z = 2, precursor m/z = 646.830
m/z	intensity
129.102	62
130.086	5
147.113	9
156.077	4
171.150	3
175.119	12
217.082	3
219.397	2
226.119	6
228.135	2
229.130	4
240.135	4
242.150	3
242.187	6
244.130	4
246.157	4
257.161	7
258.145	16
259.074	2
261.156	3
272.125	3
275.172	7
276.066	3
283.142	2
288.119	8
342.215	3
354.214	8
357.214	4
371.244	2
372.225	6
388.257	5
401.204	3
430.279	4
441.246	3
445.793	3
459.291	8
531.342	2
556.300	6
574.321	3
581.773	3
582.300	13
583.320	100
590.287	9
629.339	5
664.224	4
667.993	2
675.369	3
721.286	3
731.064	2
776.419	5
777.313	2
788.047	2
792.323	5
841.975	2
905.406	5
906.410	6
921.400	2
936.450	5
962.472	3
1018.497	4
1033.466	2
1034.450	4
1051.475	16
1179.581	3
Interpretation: IKDC[Carbamidomethyl]TTDALQK (99%)
Modified residues: carbamidomethylation on C4; Molecular formula: C53H93N15O20S; Calculated mass: 1291.6442 Da; Backbone bonds with an ion: 10 of 10; Protein's organism: Homo sapiens
Peak annotations: 129.102: y(1)-H2O | 130.086: y(1)-NH3 | 147.113: y(1) | 242.187: b(2) | 257.161: y(2)-H2O | 258.145: y(2)-NH3 | 275.172: y(2) | 288.119: TDA internal | 357.214: b(3) | 388.257: y(3) | 401.204: TDAL internal | 459.291: y(4) | 574.321: y(5) | 581.773: y(10)-NH3++ | 590.287: y(10)++ | 675.369: y(6) | 776.419: y(7) | 905.406: b(8) | 906.410: b(8) isotope | 936.450: y(8) | 1018.497: b(9) | 1033.466: y(9)-H2O | 1034.450: y(9)-NH3 | 1051.475: y(9) | 1179.581: y(10)

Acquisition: Sample organism: Homo sapiens. Conditions of this sample: clinical group: histologically normal; time: fetal; material: heart; extract: basic reversed-phase peptide fractionation; method: basic reversed-phase fractionation, LTQ Orbitrap Elite; fraction: 07. Digest: trypsin. The technique used to fragment the peptides was HCD.